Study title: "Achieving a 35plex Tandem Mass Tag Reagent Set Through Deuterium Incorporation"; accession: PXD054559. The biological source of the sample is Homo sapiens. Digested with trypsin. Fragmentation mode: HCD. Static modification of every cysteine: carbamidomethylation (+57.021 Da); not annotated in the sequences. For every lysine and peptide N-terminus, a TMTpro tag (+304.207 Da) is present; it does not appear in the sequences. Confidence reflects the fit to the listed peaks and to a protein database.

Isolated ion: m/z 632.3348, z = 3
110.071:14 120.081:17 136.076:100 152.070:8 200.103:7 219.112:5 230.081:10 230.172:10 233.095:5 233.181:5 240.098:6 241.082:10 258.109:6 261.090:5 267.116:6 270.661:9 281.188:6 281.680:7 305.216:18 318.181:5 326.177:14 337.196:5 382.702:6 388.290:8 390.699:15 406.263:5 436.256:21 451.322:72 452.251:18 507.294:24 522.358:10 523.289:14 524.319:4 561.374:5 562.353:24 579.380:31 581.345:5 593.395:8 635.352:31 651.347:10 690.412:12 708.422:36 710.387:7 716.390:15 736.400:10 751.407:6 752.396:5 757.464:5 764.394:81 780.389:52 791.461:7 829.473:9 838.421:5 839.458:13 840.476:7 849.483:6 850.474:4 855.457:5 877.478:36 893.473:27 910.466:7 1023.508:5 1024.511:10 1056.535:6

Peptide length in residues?
10 residues in total.

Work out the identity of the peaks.
y(1) +K (451.32); y(2) +Q (579.38); y(3) +E (708.42); y(4) +M (839.46); b(1) +M[+15.9949] (452.25); b(2) +A (523.29); b(3) +Q (651.35); b(4) +E (780.39); b(5) +L (893.47); b(6) +Y (1056.54); y(2)-NH3 (562.35); y(2)-NH3^2+ (281.68); y(3)-H2O (690.41); b(4)-CH4SO (716.39); b(5)-CH4SO (829.47); a(4) (752.40); internal AQ (200.10); internal ME-CO (233.10); internal QE-H2O (240.10); internal QE (258.11); internal ME (261.09); imm Y (136.08); whole tag (305.22)

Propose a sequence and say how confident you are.
M[+15.9949]AQELYMEQK
Confidence: 90%
Alternatives: MAQELYM[+15.9949]EQK 10%

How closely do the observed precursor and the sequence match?
From the calculated m/z, 632.3348, an error of 0.0 ppm follows.